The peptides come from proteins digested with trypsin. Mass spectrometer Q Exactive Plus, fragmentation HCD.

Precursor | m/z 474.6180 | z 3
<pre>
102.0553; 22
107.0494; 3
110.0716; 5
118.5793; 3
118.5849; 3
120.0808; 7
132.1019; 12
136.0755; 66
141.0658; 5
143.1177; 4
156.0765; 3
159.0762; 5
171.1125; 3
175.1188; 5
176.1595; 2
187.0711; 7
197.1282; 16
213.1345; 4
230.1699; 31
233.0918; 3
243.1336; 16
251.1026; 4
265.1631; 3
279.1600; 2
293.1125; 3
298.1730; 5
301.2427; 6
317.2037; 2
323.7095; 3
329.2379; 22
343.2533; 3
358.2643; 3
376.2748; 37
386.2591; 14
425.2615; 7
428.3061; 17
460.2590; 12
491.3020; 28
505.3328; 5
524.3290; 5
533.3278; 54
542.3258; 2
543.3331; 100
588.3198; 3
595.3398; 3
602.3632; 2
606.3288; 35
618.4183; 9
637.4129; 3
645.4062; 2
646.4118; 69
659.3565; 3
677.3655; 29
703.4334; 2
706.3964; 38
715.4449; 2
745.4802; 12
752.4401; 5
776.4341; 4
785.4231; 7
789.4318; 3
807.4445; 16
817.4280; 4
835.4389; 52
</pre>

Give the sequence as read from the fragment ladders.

For the precursor at m/z 474.6180 in charge state 3+, the neutral mass is 1420.832 Da.

y ions, from the C-terminus, starting at water plus a proton (19.018):
y1 376.2748: +357.2570 = K(+229.16)
y2 491.3020: +115.0272 = D
y3 606.3288: +115.0268 = D
y4 677.3655: +71.0367 = A
y5 776.4341: +99.0686 = V
Spacing between the final y ion and MH+: 645.41 = an open gap

Here is the b series, read from the N-terminus and starting from a proton (1.007):
b? 386.2591: +385.2518 = a gap that fits R, or G + V, after taking off the terminal +229.16 (order open)
b? 533.3278: +147.0687 = F
b? 646.4118: +113.0840 = L/I
b? 745.4802: +99.0684 = V

That gives (385.2518 Da)FLVADDK(tmt); these steps do not settle the rest. L = Leu or Ile.

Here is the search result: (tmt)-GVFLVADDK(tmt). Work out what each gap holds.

385.2518: (tmt)-GV, 385.253 by calculation
The peptide's calculated mass is 1420.833 Da.

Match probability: 98%
Ions assigned: Imm-F = 120.0808, whole tag = 230.1699, a2 = 358.2643, y1 = 376.2748, b2 = 386.2591, y2 = 491.3020, a3 = 505.3328, b3 = 533.3278, y3-H2O = 588.3198, y3 = 606.3288, a4 = 618.4183, b4 = 646.4118, y4-H2O = 659.3565, y4 = 677.3655, b5 = 745.4802, y5 = 776.4341